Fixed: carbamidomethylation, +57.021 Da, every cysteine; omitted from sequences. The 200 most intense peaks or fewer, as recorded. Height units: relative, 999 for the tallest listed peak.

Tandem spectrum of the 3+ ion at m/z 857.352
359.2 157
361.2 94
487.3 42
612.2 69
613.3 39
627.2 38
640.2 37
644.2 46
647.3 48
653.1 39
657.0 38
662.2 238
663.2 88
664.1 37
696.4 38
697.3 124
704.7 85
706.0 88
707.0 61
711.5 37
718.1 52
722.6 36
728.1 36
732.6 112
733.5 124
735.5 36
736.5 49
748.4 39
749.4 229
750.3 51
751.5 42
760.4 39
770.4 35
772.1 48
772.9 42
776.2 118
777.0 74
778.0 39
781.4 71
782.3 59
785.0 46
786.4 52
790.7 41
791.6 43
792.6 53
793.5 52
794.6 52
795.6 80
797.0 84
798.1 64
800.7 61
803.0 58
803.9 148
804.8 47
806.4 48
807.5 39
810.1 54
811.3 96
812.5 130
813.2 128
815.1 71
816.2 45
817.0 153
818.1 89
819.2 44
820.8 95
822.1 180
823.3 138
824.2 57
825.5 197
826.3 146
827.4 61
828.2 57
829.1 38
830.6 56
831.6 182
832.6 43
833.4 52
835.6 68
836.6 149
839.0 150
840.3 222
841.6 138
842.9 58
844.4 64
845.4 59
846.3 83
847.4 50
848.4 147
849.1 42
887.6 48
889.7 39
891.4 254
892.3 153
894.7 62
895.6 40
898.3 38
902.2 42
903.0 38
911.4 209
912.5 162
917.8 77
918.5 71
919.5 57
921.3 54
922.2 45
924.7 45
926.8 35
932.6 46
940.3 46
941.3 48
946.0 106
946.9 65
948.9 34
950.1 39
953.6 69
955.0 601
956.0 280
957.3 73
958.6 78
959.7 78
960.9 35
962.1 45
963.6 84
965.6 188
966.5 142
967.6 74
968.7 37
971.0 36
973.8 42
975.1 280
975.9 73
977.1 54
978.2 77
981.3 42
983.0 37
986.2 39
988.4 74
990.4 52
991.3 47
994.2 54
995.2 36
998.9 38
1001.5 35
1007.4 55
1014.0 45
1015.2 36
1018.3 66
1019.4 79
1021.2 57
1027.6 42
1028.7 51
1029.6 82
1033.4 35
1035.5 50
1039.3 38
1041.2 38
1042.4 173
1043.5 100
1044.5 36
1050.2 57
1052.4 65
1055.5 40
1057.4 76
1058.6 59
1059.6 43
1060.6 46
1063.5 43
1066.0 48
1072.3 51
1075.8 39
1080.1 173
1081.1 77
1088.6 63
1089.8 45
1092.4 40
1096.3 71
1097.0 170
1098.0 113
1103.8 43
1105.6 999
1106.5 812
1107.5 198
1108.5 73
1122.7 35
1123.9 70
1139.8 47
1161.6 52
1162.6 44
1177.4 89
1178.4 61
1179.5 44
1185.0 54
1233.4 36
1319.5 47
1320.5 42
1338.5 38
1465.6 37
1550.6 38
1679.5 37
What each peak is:
| m/z | ion |
|---|---|
| 359.2 | y_3 |
| 647.3 | y_5 |
| 776.2 | y_6 |
| 891.4 | y_7 |
| 990.4 | y_8 |
| 697.3 | y_11++ |
| 797.0 | y_13++ |
| 825.5 | y_14++ |
| 911.4 | y_16++ |
| 955.0 | y_17++ |
| 1105.6 | y_20++ |
| 361.2 | b_3 |
| 662.2 | b_6 |
| 749.4 | b_7 |
| 806.4 | b_8 |
| 921.3 | b_9 |
| 1177.4 | b_12 |
| 1465.6 | b_14 |
| 733.5 | b_14++ |
| 840.3 | b_16++ |
| 1042.4 | b_19++ |
| 946.0 | y_17-H2O++ |
| 831.6 | b_16-H2O++ |
| 663.2 | b_6 isotope |
| 750.3 | b_7 isotope |
| 777.0 | y_6 isotope |
| 892.3 | y_7 isotope |
| 1178.4 | b_12 isotope |
Candidate: SCLPGFSGDGQACQDVDECQPSR
Posterior probability: 0.99
Mods: only the fixed ones
Chemical formula: C101H156N32O41S3
Theoretical neutral mass: 2569.0268 Da
Matched intensity: 29%
Bond coverage: 14 of 22
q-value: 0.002
Protein match: Nidogen-1 (NID1, P14543)
Location: 788-810
Precursor neutral mass: 2569.034 Da
Peptide ends: one end was not made by the enzyme

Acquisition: The analysed material came from Homo sapiens. Recorded for this sample: material: epiretinal membrane; clinical group: idiopathic epiretinal membrane. Digested with trypsin. Spectra were recorded on Orbitrap Fusion using CID fragmentation. Fragments were measured at unit resolution, so match them within 0.5 m/z.